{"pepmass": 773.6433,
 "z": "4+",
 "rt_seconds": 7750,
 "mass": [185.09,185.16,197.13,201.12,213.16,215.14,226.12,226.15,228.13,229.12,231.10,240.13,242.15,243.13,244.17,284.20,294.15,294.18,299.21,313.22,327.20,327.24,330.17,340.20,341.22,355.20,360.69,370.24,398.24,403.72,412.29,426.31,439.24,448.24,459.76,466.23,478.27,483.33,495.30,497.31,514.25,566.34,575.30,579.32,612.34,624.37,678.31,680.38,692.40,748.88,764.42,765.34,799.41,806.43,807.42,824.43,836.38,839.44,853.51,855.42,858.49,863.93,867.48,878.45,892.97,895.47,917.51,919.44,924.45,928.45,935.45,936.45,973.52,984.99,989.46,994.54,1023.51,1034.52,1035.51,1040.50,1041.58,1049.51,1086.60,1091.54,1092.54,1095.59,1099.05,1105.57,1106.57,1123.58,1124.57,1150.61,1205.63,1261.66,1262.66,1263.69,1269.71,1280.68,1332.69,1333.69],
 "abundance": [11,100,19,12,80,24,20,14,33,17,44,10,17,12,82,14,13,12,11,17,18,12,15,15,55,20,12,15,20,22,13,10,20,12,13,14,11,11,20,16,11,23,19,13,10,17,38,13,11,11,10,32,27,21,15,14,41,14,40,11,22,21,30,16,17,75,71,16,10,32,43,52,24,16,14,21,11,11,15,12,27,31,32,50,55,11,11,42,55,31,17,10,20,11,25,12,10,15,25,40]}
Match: GRLPAANGSAVEIEETTDGHIDGLITTEPK (prob. 99%)
PTMs: none; Elemental formula: C131H215N37O49; Bond coverage: 18 of 29; Taxon: Chlorobaculum tepidum; Residues the ladder does not order: G1-A5, G8-S9, T17-D18, G23-I25, T26-E28, P29-K30
Identified fragments: 244.17 = y2 | 895.47 = b10 | 1106.57 = b12-H2O isotope | 1105.57 = b12-H2O | 1086.60 = y10 | 928.45 = y17++ | 1049.51 = y19++ | 1123.58 = b12 | 867.48 = a10 | 799.41 = y15++ | 973.52 = y9 | 566.34 = b6 | 858.49 = y8 | 403.72 = b9-H2O++ | 806.43 = b9-H2O | 994.54 = b11 | 863.93 = y16++ | 439.24 = b10-H2O++ | 355.20 = y3-H2O | 495.30 = b5 | 575.30 = y5 | 229.12 = y4-NH3++ | 878.45 = b10-NH3 | 919.44 = y17-H2O++ | 984.99 = y18++ | 1280.68 = y12 | 807.42 = b9-NH3 | 226.15 = y2-H2O | 824.43 = b9 | 680.38 = b7 | 1040.50 = y19-H2O++ | 360.69 = b8-NH3++ | 448.24 = b10++ | 1099.05 = y20++ | 855.42 = y16-NH3++ | 748.88 = y14++ | 1095.59 = a12 | 240.13 = int(PAA) | 612.34 = y11++
Probable second peptide in the scan: VLAGLGVVASPDGDFK, 2+, precursor 772.92. Ions: 213.16 = b2 | 284.20 = b3 | 294.18 = y2 | 341.22 = b4 | 466.23 = y4 | 678.31 = y6 | 765.34 = y7 | 836.38 = y8 | 935.45 = y9 | 1034.52 = y10 | 1091.54 = y11

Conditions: The sample is from Chlorobaculum tepidum TLS. Label-free proteomics of the green sulfur bacterium Chlorobaculum tepidum at different metabolic states: sulfur production (10 h), start (20 h) and end (40 h) of sulfur consumption after incubation. Whole cell lysates and purified extracellular sulfur globules were analysed. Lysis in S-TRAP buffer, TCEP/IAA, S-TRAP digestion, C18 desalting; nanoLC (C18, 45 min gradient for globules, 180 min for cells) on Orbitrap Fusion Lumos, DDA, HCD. Conditions of this sample: material: whole cell lysate; time: 20 hours post incubation. Digestion of the proteins employed trypsin. Fragmentation was carried out by HCD.